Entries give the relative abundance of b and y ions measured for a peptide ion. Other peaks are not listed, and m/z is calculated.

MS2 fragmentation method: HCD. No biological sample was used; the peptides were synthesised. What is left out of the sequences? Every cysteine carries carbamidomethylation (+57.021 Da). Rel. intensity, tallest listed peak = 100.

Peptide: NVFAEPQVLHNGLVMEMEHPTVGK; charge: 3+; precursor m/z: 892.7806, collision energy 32
147.113 14 y1
204.134 11 y2
214.119 97 b2
251.155 8 y5(2+)
303.203 9 y3
361.187 57 b3
404.250 5 y4
432.224 16 b4
501.303 94 y5
561.267 7 b5
579.768 7 y10(2+)
638.362 28 y6
767.405 11 y7
839.906 17 y15(2+)
898.445 20 y8
945.982 7 y17(2+)
1058.537 100 y19(2+)
1123.059 11 y20(2+)
1158.577 48 y21(2+)
1232.112 51 y22(2+)
1257.597 16 y11
1427.702 20 y13
1541.745 13 y14
1678.804 20 y15
1791.888 8 y16

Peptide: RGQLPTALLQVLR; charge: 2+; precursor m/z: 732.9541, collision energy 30
175.119 100 y1
362.709 12 b7(2+)
419.251 24 b8(2+)
455.272 12 b4
475.793 28 b9(2+)
539.822 20 b10(2+)
589.356 32 b11(2+)
837.494 36 b8
950.578 24 b9
1010.636 56 y9
1078.637 32 b10
1123.720 12 y10
1177.705 20 b11
1290.789 56 b12
1308.800 40 y12

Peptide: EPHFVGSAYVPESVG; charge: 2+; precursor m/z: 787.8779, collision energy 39
175.108 11 y2
227.103 100 b2
262.140 7 y3
364.162 26 b3
391.182 3 y4
413.198 14 b8(2+)
488.235 30 y5
511.230 17 b4
587.304 1 y6
610.298 11 b5
667.320 6 b6
754.352 5 b7
825.389 17 b8
988.452 22 b9
1087.521 12 b10

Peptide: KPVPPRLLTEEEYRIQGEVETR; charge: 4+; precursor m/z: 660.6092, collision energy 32
175.119 9 y1
226.155 4 b2
276.167 22 y2
325.223 6 b3
504.278 1 y4
625.828 14 y10(2+)
690.342 6 y6
707.703 1 y17(3+)
740.054 5 y18(3+)
754.871 4 y12(2+)
772.405 62 y19(3+)
788.757 2 b20(3+)
805.427 20 y20(3+)
818.400 1 y7
819.392 2 y13(2+)
837.778 100 y21(3+)
869.916 3 y14(2+)
926.458 1 y15(2+)
931.484 1 y8
983.000 1 y16(2+)

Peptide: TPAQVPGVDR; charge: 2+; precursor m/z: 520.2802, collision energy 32
175.119 18 y1
199.108 13 b2
270.145 11 b3
272.148 2 y5(2+)
398.203 21 b4
446.236 3 y4
469.756 17 y9(2+)
497.272 14 b5
543.289 100 y5
642.357 27 y6
770.416 17 y7
841.453 27 y8
938.505 3 y9

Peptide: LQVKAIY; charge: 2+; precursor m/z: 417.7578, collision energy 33
182.081 100 y1
242.150 63 b2
295.165 10 y2
341.218 66 b3
366.202 3 y3
469.313 7 b4
494.297 28 y4
540.350 48 b5
593.366 30 y5
653.434 7 b6
721.424 7 y6

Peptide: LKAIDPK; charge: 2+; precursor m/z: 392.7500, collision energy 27
147.113 10 y1
242.186 12 b2
244.166 100 y2
313.223 5 b3
336.208 2 y6(2+)
359.193 3 y3
426.307 1 b4
541.334 25 b5
543.314 24 y5
671.409 4 y6

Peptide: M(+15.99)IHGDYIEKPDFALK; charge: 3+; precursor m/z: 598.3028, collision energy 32
147.113 42 y1
260.197 15 y2
261.127 5 b2
331.234 7 y3
345.695 13 y6(2+)
367.152 1 b6(2+)
398.186 14 b3
409.742 8 y7(2+)
455.207 2 b4
478.302 26 y4
530.805 3 y9(2+)
570.234 18 b5
593.329 6 y5
600.790 2 b10(2+)
612.337 8 y10(2+)
658.303 7 b11(2+)
669.851 2 y11(2+)
690.382 100 y6
698.361 18 y12(2+)
731.837 3 b12(2+)
733.297 39 b6
766.891 43 y13(2+)
818.477 14 y7
823.433 3 y14(2+)
846.381 22 b7
947.520 18 y8
975.424 24 b8
1060.604 2 y9
1103.519 3 b9
1223.667 1 y10
1395.715 2 y12

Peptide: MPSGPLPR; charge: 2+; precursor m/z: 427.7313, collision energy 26
229.101 7 b2
241.658 6 y4(2+)
270.169 1 y5(2+)
272.172 3 y2
313.685 2 y6(2+)
316.133 4 b3
362.211 100 y7(2+)
373.154 2 b4
482.309 9 y4
539.330 16 y5
626.362 43 y6
723.415 45 y7

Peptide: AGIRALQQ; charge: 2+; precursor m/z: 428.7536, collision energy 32
129.066 13 b2
147.076 69 y1
242.150 3 b3
275.135 2 y2
291.690 6 b6(2+)
398.251 28 b4
469.288 41 b5
582.372 100 b6
615.357 10 y5
710.431 83 b7
728.441 6 y6
785.463 11 y7

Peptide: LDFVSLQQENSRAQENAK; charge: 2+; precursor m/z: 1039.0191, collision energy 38
147.113 19 y1
218.150 26 y2
229.118 99 b2
332.193 24 y3
376.187 100 b3
461.235 8 y4
475.255 7 b4
562.287 11 b5
660.331 5 y6
903.464 17 y8
1017.507 27 y9
1146.550 33 y10
1274.608 43 y11
1402.667 33 y12
1515.751 17 y13
1602.783 24 y14

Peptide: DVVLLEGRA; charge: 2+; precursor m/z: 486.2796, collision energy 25
215.103 74 b2
273.156 2 y5(2+)
303.178 18 y3
314.171 62 b3
329.698 4 y6(2+)
379.232 17 y7(2+)
427.255 22 b4
432.220 44 y4
540.339 5 b5
545.304 97 y5
658.388 100 y6
669.382 2 b6
757.457 59 y7